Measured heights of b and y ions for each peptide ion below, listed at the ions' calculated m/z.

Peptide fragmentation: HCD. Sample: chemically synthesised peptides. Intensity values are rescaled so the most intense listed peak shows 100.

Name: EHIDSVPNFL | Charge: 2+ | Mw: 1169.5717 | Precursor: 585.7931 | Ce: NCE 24
# ProductMz Int. ion
132.102 12 y(1)
267.109 7 b(2)
279.170 39 y(2)
380.193 7 b(3)
389.690 9 b(7)^2
393.213 4 y(3)
446.712 14 b(8)^2
490.266 100 y(4)
495.220 8 b(4)
520.246 38 b(9)^2
582.252 9 b(5)
681.320 100 b(6)
778.373 4 b(7)
892.416 70 b(8)
1039.484 13 b(9)
//

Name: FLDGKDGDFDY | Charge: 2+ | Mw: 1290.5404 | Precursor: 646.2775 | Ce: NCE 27
# ProductMz Int. ion
182.081 23 y(1)
261.160 25 b(2)
297.108 16 y(2)
376.187 7 b(3)
555.741 8 b(10)^2
561.303 2 b(5)
572.743 2 y(10)^2
676.330 3 b(6)
731.252 2 y(6)
848.378 8 b(8)
859.347 2 y(7)
916.368 18 y(8)
995.447 10 b(9)
1031.395 100 y(9)
1110.474 25 b(10)
1144.479 12 y(10)
//

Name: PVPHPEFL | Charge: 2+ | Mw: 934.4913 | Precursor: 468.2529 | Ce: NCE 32
# ProductMz Int. ion
132.102 27 y(1)
197.128 36 b(2)
279.170 33 y(2)
329.171 20 b(6)^2
431.240 20 b(4)
505.266 100 y(4)
642.325 9 y(5)
657.336 6 b(6)
739.377 40 y(6)
804.404 6 b(7)
838.446 8 y(7)
//

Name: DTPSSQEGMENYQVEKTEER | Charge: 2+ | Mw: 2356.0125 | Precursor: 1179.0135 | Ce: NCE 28
# ProductMz Int. ion
304.162 8 y(2)
534.252 15 y(4)
662.347 15 y(5)
791.389 15 y(6)
890.458 8 y(7)
978.934 8 y(16)^2
1018.516 15 y(8)
1070.976 100 y(18)^2
1121.500 54 y(19)^2
1295.623 8 y(10)
1612.727 8 y(13)
//

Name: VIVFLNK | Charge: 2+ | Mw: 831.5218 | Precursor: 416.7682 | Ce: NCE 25
# ProductMz Int. ion
147.113 2 y(1)
213.160 36 b(2)
261.156 13 y(2)
310.692 2 y(5)^2
312.228 2 b(3)
367.234 1 y(6)^2
374.240 12 y(3)
521.308 21 y(4)
620.377 100 y(5)
733.461 14 y(6)
//